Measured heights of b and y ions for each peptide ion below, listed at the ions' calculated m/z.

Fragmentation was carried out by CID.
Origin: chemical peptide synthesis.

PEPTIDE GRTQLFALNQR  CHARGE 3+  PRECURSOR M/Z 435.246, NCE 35
152.09 = 1 y2^2
158.09 = 3 b3^2
175.12 = 23 y1
209.11 = 19 y3^2
214.13 = 3 b2
222.12 = 2 b4^2
265.66 = 119 y4^2
278.66 = 69 b5^2
301.17 = 146 y5^2
303.18 = 56 y2
352.20 = 499 b6^2
374.71 = 142 y6^2
387.72 = 544 b7^2
417.22 = 999 y3
431.25 = 1 y7^2
443.24 = 33 b4
444.26 = 302 b8^2
495.28 = 1 y8^2
501.28 = 73 b9^2
530.30 = 335 y4
556.32 = 124 b5
565.31 = 29 b10^2
601.34 = 379 y5
623.85 = 2 y10^2
703.39 = 89 b6
748.41 = 56 y6
774.43 = 73 b7
887.51 = 7 b8

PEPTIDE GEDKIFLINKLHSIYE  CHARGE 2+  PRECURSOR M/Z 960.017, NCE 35
302.10 = 15 b3
311.12 = 65 y2
424.21 = 10 y3
430.19 = 65 b4
502.26 = 23 y8^2
511.24 = 37 y4
543.28 = 284 b5
615.35 = 30 y10^2
636.37 = 11 b11^2
648.30 = 198 y5
690.35 = 215 b6
704.90 = 136 b12^2
745.42 = 20 y12^2
748.42 = 143 b13^2
761.38 = 84 y6
803.43 = 367 b7
804.96 = 666 b14^2
809.47 = 178 y13^2
866.99 = 123 y14^2
886.49 = 999 b15^2
889.48 = 142 y7
916.51 = 517 b8
931.51 = 30 y15^2
1003.52 = 356 y8
1030.56 = 100 b9
1116.60 = 278 y9
1158.65 = 84 b10
1229.69 = 234 y10
1271.74 = 206 b11
1376.76 = 314 y11
1408.79 = 200 b12
1489.84 = 78 y12
1495.83 = 29 b13
1608.91 = 25 b14
1617.94 = 2 y13
1732.96 = 1 y14
1771.97 = 1 b15

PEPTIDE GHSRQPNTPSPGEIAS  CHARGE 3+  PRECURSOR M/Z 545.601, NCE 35
177.09 = 32 y2
195.09 = 16 b2
282.12 = 3 b3
290.17 = 24 y3
332.17 = 1 b6^2
389.19 = 14 b7^2
419.21 = 4 y4
438.22 = 5 b4
439.71 = 71 b8^2
476.24 = 4 y5
488.24 = 12 b9^2
531.76 = 86 b10^2
566.28 = 7 b5
573.29 = 36 y6
608.79 = 9 b12^2
663.33 = 2 b6
673.32 = 486 b13^2
677.34 = 3 y13^2
720.86 = 38 y14^2
729.86 = 999 b14^2
757.37 = 3 y8
765.38 = 310 b15^2
777.38 = 4 b7
789.39 = 1 y15^2
858.42 = 2 y9
878.42 = 11 b8
972.46 = 1 y10
1062.51 = 3 b10
1069.52 = 1 y11

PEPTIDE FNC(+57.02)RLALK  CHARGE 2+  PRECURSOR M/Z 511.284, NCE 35
147.11 = 54 y1
260.20 = 135 y2
262.12 = 39 b2
289.63 = 5 b4^2
331.23 = 60 y3
346.17 = 2 b5^2
380.73 = 56 y6^2
381.69 = 31 b6^2
422.15 = 18 b3
437.75 = 198 y7^2
444.32 = 47 y4
578.25 = 74 b4
600.42 = 37 y5
691.33 = 97 b5
760.45 = 171 y6
762.37 = 495 b6
874.49 = 44 y7
875.46 = 999 b7

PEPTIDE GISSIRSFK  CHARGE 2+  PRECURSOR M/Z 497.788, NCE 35
147.11 = 57 y1
171.11 = 126 b2
258.14 = 53 b3
269.16 = 3 y4^2
294.18 = 37 y2
325.70 = 22 y5^2
345.18 = 28 b4
351.20 = 9 b7^2
369.22 = 112 y6^2
381.21 = 74 y3
412.73 = 999 y7^2
424.73 = 20 b8^2
458.26 = 27 b5
469.28 = 127 y8^2
537.31 = 253 y4
614.36 = 87 b6
650.40 = 196 y5
701.39 = 58 b7
737.43 = 229 y6
824.46 = 809 y7
848.46 = 267 b8

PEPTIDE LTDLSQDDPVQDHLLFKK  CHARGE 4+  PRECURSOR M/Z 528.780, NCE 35
141.43 = 1 y3^3
179.12 = 1 y4^3
215.14 = 38 b2
268.18 = 7 y4^2
275.21 = 4 y2
330.17 = 78 b3
376.56 = 10 y9^3
393.26 = 14 y6^2
408.91 = 593 y10^3
422.28 = 12 y3
443.25 = 190 b4
447.25 = 141 y11^3
450.77 = 16 y7^2
485.59 = 68 y12^3
514.80 = 134 y8^2
530.28 = 1 b5
535.36 = 4 y4
557.29 = 71 y14^3
564.33 = 60 y9^2
594.98 = 31 y15^3
612.86 = 999 y10^2
633.33 = 99 y16^3
648.44 = 21 y5
658.34 = 86 b6
670.37 = 244 y11^2
727.89 = 525 y12^2
773.37 = 35 b7
785.50 = 14 y6
789.38 = 2 b14^2
791.91 = 52 y13^2
835.43 = 29 y14^2
888.39 = 91 b8
900.53 = 18 y7
919.45 = 4 b16^2
949.49 = 1 y16^2
983.50 = 1 b17^2
985.45 = 3 b9
1084.52 = 1 b10
1127.66 = 1 y9

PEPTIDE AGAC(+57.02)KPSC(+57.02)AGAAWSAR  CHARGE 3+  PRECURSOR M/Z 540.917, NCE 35
167.10 = 7 y3^2
175.12 = 17 y1
200.10 = 35 b3
246.16 = 77 y2
260.14 = 26 y4^2
293.14 = 6 b6^2
295.66 = 82 y5^2
331.17 = 38 y6^2
333.19 = 284 y3
359.69 = 15 y7^2
360.13 = 193 b4
395.20 = 50 y8^2
416.68 = 190 b8^2
452.19 = 286 b9^2
475.22 = 55 y9^2
480.70 = 153 b10^2
488.23 = 395 b5
516.22 = 523 b11^2
518.74 = 63 y10^2
519.27 = 999 y4
551.74 = 207 b12^2
567.26 = 119 y11^2
585.28 = 15 b6
590.30 = 771 y5
631.31 = 190 y12^2
644.78 = 128 b13^2
661.34 = 198 y6
672.31 = 124 b7
688.30 = 138 b14^2
711.32 = 432 y13^2
718.36 = 563 y7
723.82 = 15 b15^2
746.84 = 100 y14^2
775.35 = 154 y15^2
789.40 = 122 y8
832.34 = 95 b8
903.38 = 114 b9
949.43 = 5 y9
960.40 = 36 b10
1031.44 = 39 b11
1102.48 = 32 b12
1133.52 = 3 y11

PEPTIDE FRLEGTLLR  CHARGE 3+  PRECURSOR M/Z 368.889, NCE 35
144.61 = 6 y2^2
152.59 = 4 b2^2
175.12 = 115 y1
201.15 = 215 y3^2
209.13 = 15 b3^2
251.67 = 96 y4^2
273.66 = 227 b4^2
280.18 = 93 y5^2
288.20 = 999 y2
302.17 = 64 b5^2
304.18 = 99 b2
344.70 = 46 y6^2
352.69 = 402 b6^2
401.25 = 651 y7^2
401.29 = 651 y3
409.23 = 250 b7^2
417.26 = 64 b3
465.77 = 62 b8^2
479.30 = 52 y8^2
502.33 = 67 y4
546.30 = 216 b4
559.36 = 119 y5
603.32 = 88 b5
688.40 = 9 y6
704.37 = 118 b6
801.48 = 4 y7
817.46 = 4 b7

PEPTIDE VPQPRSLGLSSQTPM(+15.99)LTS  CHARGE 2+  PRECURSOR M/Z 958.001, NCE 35
320.18 = 2 y3
325.19 = 26 b3
422.24 = 7 b4
467.22 = 25 y4
474.78 = 10 b9^2
518.30 = 5 b10^2
564.27 = 636 y5
578.34 = 71 b5
625.85 = 16 b12^2
665.32 = 270 y6
665.37 = 270 b6
676.37 = 35 b13^2
724.90 = 48 b14^2
778.46 = 369 b7
793.38 = 127 y7
795.91 = 593 y15^2
798.41 = 335 b15^2
835.48 = 159 b8
854.96 = 659 b16^2
859.94 = 161 y16^2
880.41 = 112 y8
905.48 = 950 b17^2
908.47 = 653 y17^2
948.56 = 472 b9
967.44 = 30 y9
1035.59 = 151 b10
1080.52 = 54 y10
1122.63 = 105 b11
1137.55 = 220 y11
1250.63 = 439 y12
1250.69 = 439 b12
1337.66 = 62 y13
1351.73 = 999 b13
1448.79 = 14 b14
1493.76 = 7 y14
1590.82 = 217 y15
1595.82 = 22 b15
1708.91 = 2 b16
1718.87 = 36 y16
1815.93 = 2 y17